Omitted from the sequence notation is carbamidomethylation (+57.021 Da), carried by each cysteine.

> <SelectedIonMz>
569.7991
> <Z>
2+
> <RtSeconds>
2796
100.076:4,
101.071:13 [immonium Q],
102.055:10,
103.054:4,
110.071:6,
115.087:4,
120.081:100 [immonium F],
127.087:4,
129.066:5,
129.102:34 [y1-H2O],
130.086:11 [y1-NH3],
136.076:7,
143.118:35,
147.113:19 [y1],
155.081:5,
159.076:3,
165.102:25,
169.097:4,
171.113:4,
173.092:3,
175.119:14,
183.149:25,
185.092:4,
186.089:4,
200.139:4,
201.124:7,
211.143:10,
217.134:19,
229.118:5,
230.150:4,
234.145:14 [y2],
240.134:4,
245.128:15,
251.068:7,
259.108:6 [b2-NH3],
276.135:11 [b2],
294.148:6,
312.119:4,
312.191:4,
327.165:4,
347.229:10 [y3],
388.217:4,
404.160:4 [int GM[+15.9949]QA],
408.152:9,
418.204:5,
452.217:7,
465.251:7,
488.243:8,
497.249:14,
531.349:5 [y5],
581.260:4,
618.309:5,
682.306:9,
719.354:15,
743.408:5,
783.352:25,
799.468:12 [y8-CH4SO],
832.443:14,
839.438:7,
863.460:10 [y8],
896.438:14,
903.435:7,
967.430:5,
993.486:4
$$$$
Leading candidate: FQGM[+15.9949]QAILSK (99%)
Modifications: oxidation on M4 | Formula: C50H83N13O15S | Explained intensity: 37% | Bonds covered: 5 of 9 | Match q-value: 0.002 | From protein: NTF2 domain-containing protein (D9Q98_007397, A0A9D4TLE4) | Location: 43-52 | Taxon: Chlorella vulgaris

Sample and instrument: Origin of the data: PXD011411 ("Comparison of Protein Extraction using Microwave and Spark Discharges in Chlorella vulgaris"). Derived from Chlorella vulgaris. Sample conditions: material: whole cells; treatment: spark discharge; extract: pellet; time: directly processed. Digestion of the proteins employed trypsin. The fragmentation method was HCD, and the measurements were made on Q Exactive.